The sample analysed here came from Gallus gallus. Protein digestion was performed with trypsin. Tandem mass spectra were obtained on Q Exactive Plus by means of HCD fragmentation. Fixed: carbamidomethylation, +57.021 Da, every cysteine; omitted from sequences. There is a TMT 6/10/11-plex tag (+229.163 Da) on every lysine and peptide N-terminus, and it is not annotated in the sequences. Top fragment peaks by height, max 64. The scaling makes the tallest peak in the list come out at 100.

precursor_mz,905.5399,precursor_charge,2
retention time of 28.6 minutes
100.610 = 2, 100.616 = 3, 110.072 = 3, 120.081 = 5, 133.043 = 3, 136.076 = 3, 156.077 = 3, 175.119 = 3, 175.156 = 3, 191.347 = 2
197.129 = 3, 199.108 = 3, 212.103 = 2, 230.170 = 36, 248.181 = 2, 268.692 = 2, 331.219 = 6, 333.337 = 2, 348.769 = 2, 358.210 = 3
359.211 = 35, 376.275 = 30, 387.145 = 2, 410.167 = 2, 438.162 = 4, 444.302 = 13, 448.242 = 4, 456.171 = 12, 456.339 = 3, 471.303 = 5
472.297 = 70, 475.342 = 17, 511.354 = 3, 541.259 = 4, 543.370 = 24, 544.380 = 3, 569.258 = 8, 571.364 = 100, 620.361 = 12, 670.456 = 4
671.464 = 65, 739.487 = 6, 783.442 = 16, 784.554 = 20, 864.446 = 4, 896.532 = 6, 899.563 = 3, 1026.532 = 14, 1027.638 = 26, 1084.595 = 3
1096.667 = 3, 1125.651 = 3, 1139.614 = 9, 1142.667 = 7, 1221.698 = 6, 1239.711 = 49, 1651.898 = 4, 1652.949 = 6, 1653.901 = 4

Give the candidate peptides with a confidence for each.
1) ELVPN(+0.98)GADIPVVK (confident, 99%)

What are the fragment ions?
internal VP	197.13
tag ion	230.17
a_1	331.22
b_1	359.21
y_1	376.28
a_2	444.30
internal PN(+0.98)GAD	456.17
b_2	472.30
y_2	475.34
a_3	543.37
internal PN(+0.98)GADI	569.26
b_3	571.36
y_10 2+	620.36
y_4	671.46
b_5	783.44
y_5	784.55
prec-H2O 2+	896.53
y_6	899.56
b_8	1026.53
y_8	1027.64
b_9	1139.61
y_9	1142.67
y_10-H2O	1221.70
y_10	1239.71

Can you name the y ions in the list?
y1, y2, y4, y5, y6, y8, y9 and y10.

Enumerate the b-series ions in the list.
b1, b2, b3, b5, b8 and b9.